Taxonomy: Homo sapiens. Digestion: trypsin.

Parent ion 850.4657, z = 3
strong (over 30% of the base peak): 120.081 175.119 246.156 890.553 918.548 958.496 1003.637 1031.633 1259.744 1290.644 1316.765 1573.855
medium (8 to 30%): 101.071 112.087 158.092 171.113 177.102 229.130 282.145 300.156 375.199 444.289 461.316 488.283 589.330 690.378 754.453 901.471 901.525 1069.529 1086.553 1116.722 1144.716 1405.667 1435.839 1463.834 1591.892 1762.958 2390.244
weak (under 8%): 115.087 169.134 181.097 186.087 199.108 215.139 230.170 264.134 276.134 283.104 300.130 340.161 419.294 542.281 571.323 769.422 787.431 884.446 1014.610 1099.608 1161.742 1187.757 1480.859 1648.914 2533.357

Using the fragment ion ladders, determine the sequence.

The precursor, m/z 850.4657 with charge state 3+, has neutral mass 2548.375 Da.

y series read C-terminus first; origin at water plus a proton (19.018):
y1 175.119: +156.101 = R
y2 246.156: +71.037 = A
y3 375.199: +129.043 = E
y4 488.283: +113.084 = L/I
y5 589.330: +101.047 = T
y6 690.378: +101.048 = T
y7 787.431: +97.053 = P
y8 901.471: +114.040 = N
y9 958.496: +57.025 = G
y10 1086.553: +128.057 = Q
y12 1290.644: +204.091 = a gap that fits F + G (order open)
y13 1405.667: +115.023 = D
Step from the final y ion to the whole peptide (MH+): 1143.72 = an unresolved gap

Here is the b series, read from the N-terminus and starting from a proton (1.007):
b1 461.316: +460.309 = R with the terminal +304.21
b ion 918.548: +457.232 = an unresolved gap
b ion 1031.633: +113.085 = L/I
b ion 1144.716: +113.083 = L/I
b ion 1259.744: +115.028 = D
b ion 1316.765: +57.021 = G
b ion 1463.834: +147.069 = F
b ion 1591.892: +128.058 = Q
b ion 1648.914: +57.022 = G
b ion 1762.958: +114.044 = N

Result: (tmtpro)-R<gap 457.232>LLDGFQGNPTTLEAR, incomplete where a mass is shown. L is written for L/I.

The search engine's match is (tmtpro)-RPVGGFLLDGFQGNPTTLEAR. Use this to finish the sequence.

PVGGF accounts for the 457.232 gap (calc. 457.233).
Calculated mass 2548.372 Da; observed 2548.375 Da.

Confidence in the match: very strong
Peak annotations: 1259.744 is b9, 120.081 is Imm-F, 246.156 is y2, 1003.637 is a7, 958.496 is y9, 1316.765 is b10, 1031.633 is b7, 175.119 is y1, 918.548 is b6, 890.553 is a6, 1290.644 is y12, 1435.839 is a11, 1144.716 is b8, 589.330 is y5, 1086.553 is y10, 754.453 is b5-NH3, 101.071 is Imm-Q, 375.199 is y3, 690.378 is y6, 1463.834 is b11, 1116.722 is a8, 488.283 is y4, 282.145 is internal PTT-H2O, 1069.529 is y10-NH3, 158.092 is y1-NH3, 461.316 is b1, 1405.667 is y13, 901.525 is b6-NH3, 1762.958 is b14, 1591.892 is b12, 171.113 is internal PT-CO, 229.130 is y2-NH3, 300.156 is internal PTT, 901.471 is y8, 112.087 is Imm-R-NH3, 769.422 is y7-H2O, 787.431 is y7, 199.108 is internal PT, 181.097 is internal PT-H2O, 1014.610 is b7-NH3, 542.281 is internal PTTLE, 276.134 is internal FQ, 186.087 is internal QG, 571.323 is y5-H2O, 300.130 is internal QGN, 215.139 is internal TL, 1648.914 is b13, 884.446 is y8-NH3